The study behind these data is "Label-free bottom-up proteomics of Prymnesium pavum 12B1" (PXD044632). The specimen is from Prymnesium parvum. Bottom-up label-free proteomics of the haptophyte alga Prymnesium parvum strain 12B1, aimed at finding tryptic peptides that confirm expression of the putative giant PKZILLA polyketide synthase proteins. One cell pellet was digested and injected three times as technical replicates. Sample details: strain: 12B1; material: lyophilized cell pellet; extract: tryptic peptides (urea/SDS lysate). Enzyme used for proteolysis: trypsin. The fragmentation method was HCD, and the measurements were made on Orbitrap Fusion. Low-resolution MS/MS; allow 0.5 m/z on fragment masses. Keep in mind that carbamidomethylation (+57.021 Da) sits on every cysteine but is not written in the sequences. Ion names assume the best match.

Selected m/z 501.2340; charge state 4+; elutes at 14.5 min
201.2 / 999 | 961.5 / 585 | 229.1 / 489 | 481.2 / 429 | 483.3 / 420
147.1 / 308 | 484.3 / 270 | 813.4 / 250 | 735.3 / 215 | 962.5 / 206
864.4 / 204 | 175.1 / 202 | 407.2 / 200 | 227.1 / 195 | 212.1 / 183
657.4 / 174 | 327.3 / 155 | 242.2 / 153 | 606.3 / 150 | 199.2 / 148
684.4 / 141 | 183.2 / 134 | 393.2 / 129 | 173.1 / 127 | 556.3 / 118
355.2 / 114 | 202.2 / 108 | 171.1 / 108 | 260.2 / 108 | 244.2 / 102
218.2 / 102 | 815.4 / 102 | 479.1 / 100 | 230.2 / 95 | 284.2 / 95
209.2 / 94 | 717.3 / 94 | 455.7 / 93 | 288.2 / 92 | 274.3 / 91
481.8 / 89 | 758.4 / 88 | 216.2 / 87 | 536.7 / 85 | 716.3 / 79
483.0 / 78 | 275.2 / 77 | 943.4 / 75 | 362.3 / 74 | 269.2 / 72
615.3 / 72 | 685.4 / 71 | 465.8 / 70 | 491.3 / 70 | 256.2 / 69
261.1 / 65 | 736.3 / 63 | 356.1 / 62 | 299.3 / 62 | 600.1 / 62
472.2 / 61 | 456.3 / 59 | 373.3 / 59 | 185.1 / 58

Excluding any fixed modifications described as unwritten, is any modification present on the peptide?
No.

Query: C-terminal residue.
Lysine (K)

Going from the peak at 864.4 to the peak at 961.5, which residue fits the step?
Spacing 97.1 -> proline (P), residue mass 97.1.

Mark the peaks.
147.1: y_1 +K; 362.3: y_3 +SK; 491.3: y_4 +E; 606.3: y_5 +D; 735.3: y_6 +E; 864.4: y_7 +E; 961.5: y_8 +P; 481.2: y_8^2; 407.2: y_11^3 +GAE; 483.3: y_13^3 +ND; 229.1: b_2 +VE; 717.3: y_6-H2O; 201.2: a_2; 813.4: a_8; 736.3: y_6 13C; 962.5: y_8 13C

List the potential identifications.
- VEPTKNDGAEPEEDESKK (99%)